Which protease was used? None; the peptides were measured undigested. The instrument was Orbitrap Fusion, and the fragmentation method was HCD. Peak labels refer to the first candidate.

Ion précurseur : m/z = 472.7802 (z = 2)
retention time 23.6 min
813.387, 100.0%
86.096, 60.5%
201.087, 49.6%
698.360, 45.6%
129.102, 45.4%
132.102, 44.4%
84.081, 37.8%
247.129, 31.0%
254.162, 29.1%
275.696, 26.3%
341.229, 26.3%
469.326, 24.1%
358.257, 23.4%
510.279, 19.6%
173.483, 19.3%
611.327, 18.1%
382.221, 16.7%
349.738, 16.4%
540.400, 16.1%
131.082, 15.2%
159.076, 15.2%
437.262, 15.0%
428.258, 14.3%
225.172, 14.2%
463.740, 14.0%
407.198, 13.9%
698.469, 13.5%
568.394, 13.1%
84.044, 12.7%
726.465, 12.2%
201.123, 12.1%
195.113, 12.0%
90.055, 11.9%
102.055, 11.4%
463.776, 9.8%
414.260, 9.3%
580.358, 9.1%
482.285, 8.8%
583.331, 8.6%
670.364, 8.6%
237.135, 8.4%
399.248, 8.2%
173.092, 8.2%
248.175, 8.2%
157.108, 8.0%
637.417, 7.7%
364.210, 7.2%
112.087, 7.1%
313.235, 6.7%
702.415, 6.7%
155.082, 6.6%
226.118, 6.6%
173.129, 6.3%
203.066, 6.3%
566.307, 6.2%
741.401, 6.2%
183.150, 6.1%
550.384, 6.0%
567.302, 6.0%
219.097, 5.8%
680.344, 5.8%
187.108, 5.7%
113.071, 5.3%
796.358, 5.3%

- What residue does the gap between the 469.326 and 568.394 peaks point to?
  They sit 99.068 apart, and that matches valine (V) (residue mass 99.068).

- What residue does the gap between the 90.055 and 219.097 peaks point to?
  Gap of 129.042 observed, consistent with residue mass 129.043 for glutamate (E).

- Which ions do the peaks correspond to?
  - y1 +A, 90.06
- y2 +E, 219.10
- b3 +RIA, 341.23
- b4 +K, 469.33
- b5 +V, 568.39
- b7 +SA, 726.47
- b8(2+) +E, 428.26
- y2-18, 201.09
- b5-18, 550.38
- b5-18(2+), 275.70
- b6-18, 637.42
- a3, 313.24
- a5, 540.40
- a7, 698.47
- precursor-18(2+), 463.78
- imm. E-18, 84.04
- imm. K-17, 84.08
- imm. L/I, 86.10
- imm. E, 102.06
- imm. R-17, 112.09

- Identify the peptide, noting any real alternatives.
    RIAKVSAEA - 99%

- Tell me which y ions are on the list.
  y1 and y2.